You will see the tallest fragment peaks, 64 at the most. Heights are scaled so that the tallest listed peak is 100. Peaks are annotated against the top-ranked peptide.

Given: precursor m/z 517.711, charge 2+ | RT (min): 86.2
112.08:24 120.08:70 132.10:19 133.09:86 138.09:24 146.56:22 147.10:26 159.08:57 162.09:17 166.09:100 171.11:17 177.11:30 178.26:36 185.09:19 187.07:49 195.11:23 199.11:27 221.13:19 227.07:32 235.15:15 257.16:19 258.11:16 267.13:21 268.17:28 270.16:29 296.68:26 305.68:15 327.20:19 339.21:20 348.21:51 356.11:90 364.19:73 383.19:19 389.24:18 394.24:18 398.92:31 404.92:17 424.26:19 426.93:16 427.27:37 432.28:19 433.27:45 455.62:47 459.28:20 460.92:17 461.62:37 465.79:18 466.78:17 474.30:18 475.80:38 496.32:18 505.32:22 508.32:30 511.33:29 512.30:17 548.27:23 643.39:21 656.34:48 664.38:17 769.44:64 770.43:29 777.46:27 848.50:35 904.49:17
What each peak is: [(120.08, "imm. F"), (166.09, "y1"), (227.07, "b2"), (267.13, "y2"), (356.11, "b3"), (364.19, "y3"), (383.19, "internal PSPT"), (548.27, "y5")]
Putative peptide: [-17.0265]-QDEMPSPTF - 0.99
PTMs: cyclisation to pyroglutamate on the N-terminus; Formula: C45H63N9O17S; Share of listed intensity explained: 22%; Bonds covered: 6 of 8; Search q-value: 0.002; From protein: Apolipoprotein C-II (APOC2, P02655); Organism: Homo sapiens; Neutral mass: 1033.407 Da

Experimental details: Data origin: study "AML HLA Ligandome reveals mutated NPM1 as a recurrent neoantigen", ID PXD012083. Species of origin: Homo sapiens. Recorded for this sample: clinical group: acute myeloid leukemia; extract: HLA-bound peptides (immunoprecipitation). No digest: the peptides were measured without adding a protease. The data were collected using HCD fragmentation.